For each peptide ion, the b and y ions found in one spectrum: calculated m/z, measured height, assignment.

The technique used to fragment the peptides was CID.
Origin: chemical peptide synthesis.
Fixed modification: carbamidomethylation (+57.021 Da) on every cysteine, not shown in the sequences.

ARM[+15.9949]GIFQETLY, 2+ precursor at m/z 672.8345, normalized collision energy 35
<pre>
228.15 / 11 <b(2)>
273.15 / 1 <b(5)++>
295.17 / 59 <y(2)>
346.68 / 1 <b(6)++>
375.18 / 9 <b(3)>
396.21 / 20 <y(3)>
432.20 / 3 <b(4)>
475.23 / 14 <b(8)++>
525.26 / 19 <y(4)>
525.76 / 193 <b(9)++>
545.29 / 94 <b(5)>
582.30 / 1000 <b(10)++>
637.32 / 5 <y(10)++>
653.31 / 30 <y(5)>
692.35 / 60 <b(6)>
800.38 / 42 <y(6)>
820.41 / 76 <b(7)>
913.47 / 1 <y(7)>
949.46 / 76 <b(8)>
970.49 / 6 <y(8)>
1050.50 / 135 <b(9)>
1117.52 / 11 <y(9)>
1163.59 / 36 <b(10)>
</pre>

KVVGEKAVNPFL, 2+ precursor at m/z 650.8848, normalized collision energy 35
<pre>
228.17 / 27 <b(2)>
279.17 / 67 <y(2)>
327.24 / 56 <b(3)>
376.22 / 384 <y(3)>
384.26 / 14 <b(4)>
406.26 / 7 <b(8)++>
459.26 / 2 <y(8)++>
463.28 / 25 <b(9)++>
490.27 / 177 <y(4)>
511.80 / 89 <b(10)++>
513.30 / 151 <b(5)>
537.30 / 31 <y(10)++>
585.34 / 1000 <b(11)++>
589.33 / 10 <y(5)>
641.40 / 144 <b(6)>
660.37 / 8 <y(6)>
712.44 / 45 <b(7)>
788.47 / 89 <y(7)>
811.50 / 337 <b(8)>
917.51 / 31 <y(8)>
925.55 / 851 <b(9)>
974.53 / 201 <y(9)>
1022.60 / 8 <b(10)>
1073.60 / 401 <y(10)>
1169.67 / 4 <b(11)>
1172.67 / 186 <y(11)>
</pre>

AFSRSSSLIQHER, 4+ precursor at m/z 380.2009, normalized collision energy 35
<pre>
147.75 / 1 <y(3)+++>
175.12 / 3 <y(1)>
219.11 / 54 <b(2)>
221.11 / 3 <y(3)++>
228.13 / 2 <y(5)+++>
231.63 / 3 <b(4)++>
265.82 / 2 <y(6)+++>
275.14 / 2 <b(5)++>
285.14 / 2 <y(4)++>
294.83 / 3 <y(7)+++>
304.16 / 2 <y(2)>
306.14 / 1 <b(3)>
318.66 / 5 <b(6)++>
341.69 / 11 <y(5)++>
362.17 / 14 <b(7)++>
398.23 / 8 <y(6)++>
404.89 / 8 <y(10)+++>
405.55 / 1 <b(11)+++>
418.72 / 2 <b(8)++>
433.90 / 1000 <y(11)+++>
441.22 / 25 <y(3)>
441.74 / 25 <y(7)++>
462.25 / 13 <b(4)>
475.26 / 1 <b(9)++>
482.92 / 226 <y(12)+++>
485.26 / 5 <y(8)++>
528.78 / 6 <y(9)++>
539.29 / 1 <b(10)++>
549.28 / 1 <b(5)>
569.28 / 8 <y(4)>
607.82 / 1 <b(11)++>
636.31 / 1 <b(6)>
650.34 / 1 <y(11)++>
682.36 / 1 <y(5)>
723.34 / 1 <b(7)>
795.45 / 1 <y(6)>
836.43 / 1 <b(8)>
882.48 / 1 <y(7)>
</pre>

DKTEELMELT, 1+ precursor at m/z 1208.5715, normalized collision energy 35
<pre>
345.18 / 2 <b(3)>
362.19 / 1 <y(3)>
474.22 / 8 <b(4)>
493.23 / 1 <y(4)>
603.26 / 29 <b(5)>
606.32 / 1 <y(5)>
716.35 / 97 <b(6)>
735.36 / 5 <y(6)>
847.39 / 148 <b(7)>
864.40 / 3 <y(7)>
965.45 / 3 <y(8)>
976.43 / 325 <b(8)>
1089.51 / 1000 <b(9)>
1093.54 / 53 <y(9)>
</pre>

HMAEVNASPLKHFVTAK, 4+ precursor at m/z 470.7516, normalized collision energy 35
<pre>
147.11 / 21 <y(1)>
160.10 / 6 <y(3)++>
218.15 / 26 <y(2)>
235.10 / 30 <b(4)++>
269.11 / 140 <b(2)>
277.50 / 22 <y(7)+++>
283.17 / 41 <y(5)++>
315.20 / 25 <y(8)+++>
319.20 / 100 <y(3)>
340.14 / 85 <b(3)>
341.65 / 105 <b(6)++>
347.55 / 126 <y(9)+++>
351.70 / 51 <y(6)++>
376.56 / 93 <y(10)+++>
377.17 / 231 <b(7)++>
400.24 / 81 <y(11)+++>
415.75 / 26 <y(7)++>
418.27 / 106 <y(4)>
420.69 / 116 <b(8)++>
438.25 / 306 <y(12)+++>
439.22 / 88 <b(12)+++>
472.29 / 1 <y(8)++>
488.25 / 69 <b(13)+++>
514.29 / 26 <y(14)+++>
520.82 / 1000 <y(9)++>
521.27 / 1000 <b(14)+++>
564.33 / 556 <y(10)++>
565.33 / 84 <y(5)>
568.25 / 224 <b(5)>
578.63 / 71 <b(16)+++>
581.65 / 64 <y(16)+++>
589.80 / 84 <b(11)++>
599.85 / 288 <y(11)++>
656.87 / 499 <y(12)++>
658.33 / 114 <b(12)++>
682.30 / 188 <b(6)>
702.39 / 37 <y(6)>
706.41 / 41 <y(13)++>
731.87 / 30 <b(13)++>
753.33 / 90 <b(7)>
781.40 / 9 <b(14)++>
830.49 / 18 <y(7)>
831.92 / 14 <b(15)++>
840.37 / 18 <b(8)>
867.44 / 2 <b(16)++>
871.97 / 3 <y(16)++>
943.57 / 1 <y(8)>
1040.63 / 2 <y(9)>
1178.60 / 3 <b(11)>
</pre>

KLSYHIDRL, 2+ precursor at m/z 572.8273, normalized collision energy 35
<pre>
242.19 / 117 <b(2)>
288.20 / 141 <y(2)>
315.17 / 21 <b(5)++>
327.19 / 166 <y(5)++>
329.22 / 23 <b(3)>
403.23 / 59 <y(3)>
408.72 / 50 <y(6)++>
429.23 / 35 <b(7)++>
452.24 / 190 <y(7)++>
492.28 / 129 <b(4)>
507.28 / 1000 <b(8)++>
508.78 / 491 <y(8)++>
516.31 / 883 <y(4)>
629.34 / 116 <b(5)>
653.37 / 204 <y(5)>
742.42 / 91 <b(6)>
816.44 / 119 <y(6)>
857.45 / 178 <b(7)>
903.47 / 513 <y(7)>
1013.55 / 63 <b(8)>
1016.55 / 269 <y(8)>
</pre>

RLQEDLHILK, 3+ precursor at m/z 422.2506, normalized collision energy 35
<pre>
130.60 / 82 <y(2)++>
135.60 / 1 <b(2)++>
147.11 / 100 <y(1)>
187.14 / 3 <y(3)++>
199.63 / 17 <b(3)++>
255.67 / 3 <y(4)++>
260.20 / 108 <y(2)>
264.15 / 8 <b(4)++>
270.19 / 96 <b(2)>
369.73 / 111 <y(6)++>
373.28 / 309 <y(3)>
378.21 / 7 <b(6)++>
398.25 / 161 <b(3)>
434.25 / 7 <y(7)++>
446.74 / 986 <b(7)++>
498.28 / 3 <y(8)++>
503.28 / 752 <b(8)++>
510.34 / 336 <y(4)>
527.29 / 120 <b(4)>
554.82 / 5 <y(9)++>
559.82 / 233 <b(9)++>
623.42 / 77 <y(5)>
642.32 / 1000 <b(5)>
738.45 / 65 <y(6)>
755.40 / 204 <b(6)>
867.49 / 21 <y(7)>
892.46 / 39 <b(7)>
995.55 / 3 <y(8)>
1005.55 / 3 <b(8)>
1108.64 / 1 <y(9)>
1118.63 / 1 <b(9)>
</pre>

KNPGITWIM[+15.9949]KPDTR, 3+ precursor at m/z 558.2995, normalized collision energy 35
<pre>
175.12 / 19 <y(1)>
196.10 / 2 <y(3)++>
199.11 / 15 <b(4)++>
243.15 / 47 <b(2)>
244.63 / 19 <y(4)++>
276.17 / 573 <y(2)>
306.18 / 1 <b(6)++>
308.67 / 5 <y(5)++>
340.20 / 3 <b(3)>
382.19 / 18 <y(6)++>
391.19 / 7 <y(3)>
397.22 / 5 <b(4)>
399.22 / 11 <b(7)++>
438.73 / 10 <y(7)++>
488.25 / 99 <y(4)>
510.30 / 49 <b(5)>
529.28 / 17 <b(9)++>
531.77 / 119 <y(8)++>
582.30 / 35 <y(9)++>
593.33 / 23 <b(10)++>
611.35 / 17 <b(6)>
616.34 / 36 <y(5)>
638.84 / 13 <y(10)++>
667.35 / 177 <y(11)++>
699.37 / 1000 <b(12)++>
715.88 / 735 <y(12)++>
749.89 / 10 <b(13)++>
763.38 / 77 <y(6)>
772.90 / 467 <y(13)++>
797.43 / 29 <b(7)>
876.46 / 25 <y(7)>
910.51 / 20 <b(8)>
1057.55 / 16 <b(9)>
1062.54 / 9 <y(8)>
1163.59 / 8 <y(9)>
1185.64 / 1 <b(10)>
1276.67 / 1 <y(10)>
1282.70 / 1 <b(11)>
1333.69 / 1 <y(11)>
1430.75 / 1 <y(12)>
</pre>

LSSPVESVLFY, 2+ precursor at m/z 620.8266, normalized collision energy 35
<pre>
182.08 / 216 <y(1)>
201.12 / 4 <b(2)>
288.16 / 16 <b(3)>
329.15 / 868 <y(2)>
385.21 / 10 <b(4)>
442.23 / 639 <y(3)>
484.28 / 319 <b(5)>
541.30 / 281 <y(4)>
613.32 / 127 <b(6)>
628.33 / 213 <y(5)>
700.35 / 174 <b(7)>
757.38 / 471 <y(6)>
799.42 / 691 <b(8)>
856.45 / 12 <y(7)>
912.50 / 867 <b(9)>
953.50 / 115 <y(8)>
1040.53 / 15 <y(9)>
1059.57 / 1000 <b(10)>
1127.56 / 1 <y(10)>
</pre>

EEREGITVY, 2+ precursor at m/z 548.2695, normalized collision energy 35
<pre>
182.08 / 447 <y(1)>
259.09 / 17 <b(2)>
281.15 / 252 <y(2)>
301.13 / 3 <b(5)++>
382.20 / 207 <y(3)>
408.20 / 70 <b(7)++>
415.19 / 117 <b(3)>
419.23 / 6 <y(7)++>
457.73 / 1000 <b(8)++>
483.75 / 12 <y(8)++>
495.28 / 22 <y(4)>
544.24 / 1 <b(4)>
552.30 / 1 <y(5)>
601.26 / 25 <b(5)>
681.35 / 31 <y(6)>
714.34 / 441 <b(6)>
815.39 / 356 <b(7)>
837.45 / 52 <y(7)>
914.46 / 768 <b(8)>
966.49 / 3 <y(8)>
</pre>

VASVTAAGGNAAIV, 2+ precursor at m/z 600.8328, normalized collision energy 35
<pre>
171.11 / 10 <b(2)>
231.17 / 196 <y(2)>
258.14 / 29 <b(3)>
302.21 / 88 <y(3)>
357.21 / 107 <b(4)>
373.24 / 179 <y(4)>
458.26 / 56 <b(5)>
487.29 / 73 <y(5)>
529.30 / 234 <b(6)>
544.31 / 183 <y(6)>
657.36 / 54 <b(8)>
672.37 / 211 <y(8)>
714.38 / 33 <b(9)>
743.40 / 78 <y(9)>
828.42 / 203 <b(10)>
844.45 / 121 <y(10)>
899.46 / 82 <b(11)>
943.52 / 23 <y(11)>
970.50 / 1000 <b(12)>
1030.55 / 4 <y(12)>
1083.58 / 228 <b(13)>
1101.59 / 5 <y(13)>
</pre>